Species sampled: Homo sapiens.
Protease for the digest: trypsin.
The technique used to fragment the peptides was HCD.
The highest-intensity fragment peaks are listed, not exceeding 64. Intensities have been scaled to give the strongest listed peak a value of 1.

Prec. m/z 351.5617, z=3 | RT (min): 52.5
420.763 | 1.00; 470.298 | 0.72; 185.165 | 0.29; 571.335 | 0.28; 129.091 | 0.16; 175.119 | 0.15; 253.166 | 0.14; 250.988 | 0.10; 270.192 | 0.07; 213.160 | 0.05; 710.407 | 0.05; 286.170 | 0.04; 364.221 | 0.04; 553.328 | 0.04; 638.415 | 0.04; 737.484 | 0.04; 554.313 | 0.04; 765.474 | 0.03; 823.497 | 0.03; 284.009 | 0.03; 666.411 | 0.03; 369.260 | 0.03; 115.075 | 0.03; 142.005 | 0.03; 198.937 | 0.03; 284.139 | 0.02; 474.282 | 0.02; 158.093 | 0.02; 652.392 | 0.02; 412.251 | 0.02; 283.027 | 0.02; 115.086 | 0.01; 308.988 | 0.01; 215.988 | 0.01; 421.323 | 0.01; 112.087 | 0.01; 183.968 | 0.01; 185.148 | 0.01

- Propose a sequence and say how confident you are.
  1. LVLRPWIR | 99%

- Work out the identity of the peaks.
  175.119 = y1, 474.282 = y3, 571.335 = y4, 286.170 = y4 2+, 364.221 = y5 2+, 420.763 = y6 2+, 470.298 = y7 2+, 213.160 = b2, 765.474 = b6, 158.093 = y1-NH3, 270.192 = y2-H2O, 553.328 = y4-H2O, 554.313 = y4-NH3, 710.407 = y5-NH3, 823.497 = y6-NH3, 412.251 = y6-NH3 2+, 185.165 = a2, 737.484 = a6, 284.139 = int PW, 369.260 = int VLR, 112.087 = Imm-R-NH3

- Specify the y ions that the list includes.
  y1, y3, y4, y5, y6 and y7.

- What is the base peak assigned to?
  The signal at m/z 420.763 corresponds to y6 2+, namely the last 6 residues (LRPWIR), charge 2+.

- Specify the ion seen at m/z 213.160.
  For m/z 213.160, the assignment is b2: the first 2 residues (LV), charge 1+.

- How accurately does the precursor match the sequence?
  From the calculated m/z, 351.5624, an error of -2.1 ppm follows.